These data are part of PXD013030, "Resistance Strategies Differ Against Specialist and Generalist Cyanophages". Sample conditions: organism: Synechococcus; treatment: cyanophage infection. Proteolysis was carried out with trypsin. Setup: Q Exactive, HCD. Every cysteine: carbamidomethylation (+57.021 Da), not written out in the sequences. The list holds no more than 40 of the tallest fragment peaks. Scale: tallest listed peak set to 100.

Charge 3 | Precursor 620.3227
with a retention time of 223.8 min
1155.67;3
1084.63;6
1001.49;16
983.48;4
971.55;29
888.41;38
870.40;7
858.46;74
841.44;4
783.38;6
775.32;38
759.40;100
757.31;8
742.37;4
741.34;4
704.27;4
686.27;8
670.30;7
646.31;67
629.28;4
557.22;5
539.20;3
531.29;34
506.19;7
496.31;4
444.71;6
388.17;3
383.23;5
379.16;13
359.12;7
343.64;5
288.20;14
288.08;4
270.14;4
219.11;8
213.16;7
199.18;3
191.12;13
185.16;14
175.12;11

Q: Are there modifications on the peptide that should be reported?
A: Yes. Modification entry: deamidation on N3.

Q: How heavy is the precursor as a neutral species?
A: Subtract 1.00728 from the m/z and multiply the result by 3: 1857.946 Da.

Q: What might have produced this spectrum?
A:
1. FAN[Deamidated]GDPTALLVIDNELR | 0.95

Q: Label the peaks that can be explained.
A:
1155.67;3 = y10+
1084.63;6 = y9+
1001.49;16 = b10+
983.48;4 = b10-H2O+
971.55;29 = y8+
888.41;38 = b9+
870.40;7 = b9-H2O+
858.46;74 = y7+
841.44;4 = y7-NH3+
783.38;6 = ?
775.32;38 = b8+
759.40;100 = y6+
757.31;8 = b8-H2O+
742.37;4 = y6-NH3+
741.34;4 = ?
704.27;4 = ?
686.27;8 = b7-H2O+
670.30;7 = ?
646.31;67 = y5+
629.28;4 = y5-NH3+
557.22;5 = ?
539.20;3 = ?
531.29;34 = y4+
506.19;7 = b5+
496.31;4 = int(PTALL)
444.71;6 = ?
388.17;3 = ?
383.23;5 = int(PTAL)
379.16;13 = ?
359.12;7 = int(DNE)
343.64;5 = ?
288.20;14 = y2+
288.08;4 = int(N[Deamidated]GD)
270.14;4 = int(PTA)
219.11;8 = b2+
213.16;7 = int(LV)
199.18;3 = ?
191.12;13 = a2+
185.16;14 = int(LV-CO)
175.12;11 = y1+